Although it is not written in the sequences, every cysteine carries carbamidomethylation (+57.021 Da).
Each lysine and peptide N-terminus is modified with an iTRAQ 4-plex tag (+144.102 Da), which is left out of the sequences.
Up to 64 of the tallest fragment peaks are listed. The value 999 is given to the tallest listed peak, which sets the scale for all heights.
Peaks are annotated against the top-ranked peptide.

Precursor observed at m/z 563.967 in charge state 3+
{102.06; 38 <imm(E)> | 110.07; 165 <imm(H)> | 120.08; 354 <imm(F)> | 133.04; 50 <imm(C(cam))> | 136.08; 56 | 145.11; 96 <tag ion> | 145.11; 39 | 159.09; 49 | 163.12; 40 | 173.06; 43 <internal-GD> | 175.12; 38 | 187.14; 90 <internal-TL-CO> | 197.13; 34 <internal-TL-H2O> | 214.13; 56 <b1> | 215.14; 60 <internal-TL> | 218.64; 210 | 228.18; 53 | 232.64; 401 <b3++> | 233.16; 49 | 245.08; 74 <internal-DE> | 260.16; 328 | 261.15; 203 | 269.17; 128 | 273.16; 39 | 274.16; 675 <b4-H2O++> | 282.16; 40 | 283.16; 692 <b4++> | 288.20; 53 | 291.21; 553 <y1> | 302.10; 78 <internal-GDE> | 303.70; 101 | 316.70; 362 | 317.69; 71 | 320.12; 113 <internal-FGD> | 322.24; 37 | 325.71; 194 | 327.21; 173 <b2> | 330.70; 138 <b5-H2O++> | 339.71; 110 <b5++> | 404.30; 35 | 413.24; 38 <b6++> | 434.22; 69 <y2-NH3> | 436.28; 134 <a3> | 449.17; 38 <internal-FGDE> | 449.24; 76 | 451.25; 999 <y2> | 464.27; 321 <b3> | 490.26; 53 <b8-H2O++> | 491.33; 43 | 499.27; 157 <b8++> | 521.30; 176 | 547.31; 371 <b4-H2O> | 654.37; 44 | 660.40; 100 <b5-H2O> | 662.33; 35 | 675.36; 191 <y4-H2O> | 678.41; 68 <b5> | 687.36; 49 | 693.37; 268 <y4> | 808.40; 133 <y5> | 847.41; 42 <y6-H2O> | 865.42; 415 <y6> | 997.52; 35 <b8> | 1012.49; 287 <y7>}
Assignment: S(-18.01)LHTLFGDELCK - 90%
Mods: dehydration on S1
Molecular formula: C70[13C]6H120N18[15N]2O21S
Calculated mass: 1688.8800 Da
Precursor neutral mass: 1688.879 Da
Stretches of unproven order: E9-L10

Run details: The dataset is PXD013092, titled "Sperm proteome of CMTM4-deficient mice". Sample origin: Mus musculus. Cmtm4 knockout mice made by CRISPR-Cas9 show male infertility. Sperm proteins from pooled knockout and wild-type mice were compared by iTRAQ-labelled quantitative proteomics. Conditions of this sample: material: sperm; itraq mix: Cmtm4 knockout and wild type. Protein digestion was performed with trypsin. Mass spectrometer used: Q Exactive.